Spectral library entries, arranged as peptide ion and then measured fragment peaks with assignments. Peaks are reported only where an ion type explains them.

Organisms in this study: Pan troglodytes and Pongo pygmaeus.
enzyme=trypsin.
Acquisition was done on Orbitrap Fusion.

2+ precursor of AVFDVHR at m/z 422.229
143.1168/1.00 <a(2)>, 526.2706/0.65 <y(4)>, 673.3415/0.45 <y(5)>, 171.1111/0.38 <b(2)>, 411.2439/0.33 <y(3)>, 120.0807/0.20 <F immonium>
175.1183/0.13 <y(1)>, 312.1807/0.10 <y(2)>, 772.4148/0.05 <y(6)>, 263.1015/0.04 <internal FD>, 656.3170/0.04 <y(5)-NH3>, 413.2255/0.04 <p-H2O^2>
110.0721/0.03 <H immonium>, 386.7095/0.03 <y(6)^2>
Probability correct: 0.99

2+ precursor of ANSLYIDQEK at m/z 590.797
795.3948/1.00 <y(6)>, 632.3251/0.46 <y(5)>, 995.5003/0.42 <y(8)>, 519.2415/0.41 <y(4)>, 908.4746/0.28 <y(7)>, 186.0905/0.25 <b(2)>
255.1091/0.20 <b(3)-H2O>, 368.1919/0.16 <b(4)-H2O>, 404.2159/0.13 <y(3)>, 387.1849/0.11 <y(3)-NH3>, 169.0627/0.11 <b(2)-NH3>, 977.4838/0.08 <y(8)-H2O>
158.0922/0.08 <a(2)>, 357.1761/0.08 <internal IDQ>, 315.1656/0.07 <internal NSL>, 392.1850/0.07 <internal YID>, 614.3184/0.07 <y(5)-H2O>, 778.3517/0.06 <y(6)-NH3>
136.0750/0.05 <Y immonium>, 244.0925/0.05 <internal DQ>
Probability correct: 0.99

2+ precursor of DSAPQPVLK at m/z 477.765
456.3224/1.00 <y(4)>, 681.4364/0.79 <y(6)>, 147.1113/0.49 <y(1)>, 185.0544/0.39 <b(2)-H2O>, 752.4706/0.38 <y(7)>, 274.1045/0.29 <b(3)>
129.1030/0.20 <y(1)-H2O>, 584.3691/0.20 <y(5)>
Probability correct: 0.99